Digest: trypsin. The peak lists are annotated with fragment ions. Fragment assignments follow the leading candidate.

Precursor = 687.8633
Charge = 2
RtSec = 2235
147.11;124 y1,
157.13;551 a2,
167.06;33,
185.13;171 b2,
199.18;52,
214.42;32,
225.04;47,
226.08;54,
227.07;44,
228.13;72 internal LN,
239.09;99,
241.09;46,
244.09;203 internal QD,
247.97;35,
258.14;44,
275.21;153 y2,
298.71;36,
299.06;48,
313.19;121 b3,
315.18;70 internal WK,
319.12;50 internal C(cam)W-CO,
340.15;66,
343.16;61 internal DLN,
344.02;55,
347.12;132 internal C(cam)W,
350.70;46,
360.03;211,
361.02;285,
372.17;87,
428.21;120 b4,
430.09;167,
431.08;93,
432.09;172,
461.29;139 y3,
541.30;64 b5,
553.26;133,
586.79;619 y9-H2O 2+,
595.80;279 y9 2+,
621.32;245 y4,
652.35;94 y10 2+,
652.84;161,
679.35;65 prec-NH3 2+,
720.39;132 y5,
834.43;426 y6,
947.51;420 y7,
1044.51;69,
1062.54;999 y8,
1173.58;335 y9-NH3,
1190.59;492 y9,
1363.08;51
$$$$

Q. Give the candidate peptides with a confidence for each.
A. ALQDLNVC(cam)WKK
Confidence in the match: very strong

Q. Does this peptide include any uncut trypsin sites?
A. Missed after K10; count 1.

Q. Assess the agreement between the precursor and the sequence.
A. By calculation the m/z is 687.8636, which means an error of -0.4 ppm.

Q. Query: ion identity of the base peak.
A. Peak at m/z 1062.54, assigned y8: the last 8 residues (DLNVCWKK), charge 1+.